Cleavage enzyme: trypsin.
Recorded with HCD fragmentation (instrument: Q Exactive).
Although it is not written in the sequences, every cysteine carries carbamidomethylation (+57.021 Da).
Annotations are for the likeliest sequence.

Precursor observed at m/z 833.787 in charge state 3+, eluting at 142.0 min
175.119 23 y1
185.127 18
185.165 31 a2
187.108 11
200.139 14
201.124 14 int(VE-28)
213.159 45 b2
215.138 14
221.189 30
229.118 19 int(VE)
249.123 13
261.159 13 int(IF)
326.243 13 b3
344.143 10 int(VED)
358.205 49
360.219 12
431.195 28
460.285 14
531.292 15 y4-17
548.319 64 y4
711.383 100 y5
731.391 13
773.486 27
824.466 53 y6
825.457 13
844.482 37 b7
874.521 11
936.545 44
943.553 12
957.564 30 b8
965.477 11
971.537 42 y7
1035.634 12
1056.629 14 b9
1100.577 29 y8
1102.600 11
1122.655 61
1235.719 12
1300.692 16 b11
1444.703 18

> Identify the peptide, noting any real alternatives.
VLIFLEELVEDVEFIYPYLR (very high, 99%)

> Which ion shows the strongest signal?
The ion observed at m/z 711.383 is y5. It represents the last 5 residues (YPYLR), charge 1+.

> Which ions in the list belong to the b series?
b2, b3, b7, b8, b9 and b11.